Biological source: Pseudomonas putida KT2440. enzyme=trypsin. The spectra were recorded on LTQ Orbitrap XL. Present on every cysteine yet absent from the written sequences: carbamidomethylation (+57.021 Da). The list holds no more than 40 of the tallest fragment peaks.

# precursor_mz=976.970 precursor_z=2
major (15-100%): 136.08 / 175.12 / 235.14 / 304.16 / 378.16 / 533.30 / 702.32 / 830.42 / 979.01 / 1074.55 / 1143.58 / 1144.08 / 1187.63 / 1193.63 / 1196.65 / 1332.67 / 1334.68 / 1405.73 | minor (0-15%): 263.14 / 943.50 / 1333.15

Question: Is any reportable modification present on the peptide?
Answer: Negative.

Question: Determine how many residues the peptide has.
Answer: The peptide has 17 residues.

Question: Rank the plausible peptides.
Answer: GQSSGMAFIMLKPWDER [firm]

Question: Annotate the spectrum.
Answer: 702.32: y5, 304.16: y2, 1074.55: y8, 1334.68: y10, 1187.63: y9, 1405.73: y11, 175.12: y1, 830.42: y6, 943.50: y7

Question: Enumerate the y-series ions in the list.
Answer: y1, y2, y5, y6, y7, y8, y9, y10 and y11.

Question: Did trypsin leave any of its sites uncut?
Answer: No missed cleavages.

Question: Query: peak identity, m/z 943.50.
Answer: m/z 943.50: y7, the last 7 residues (LKPWDER), charge 1+.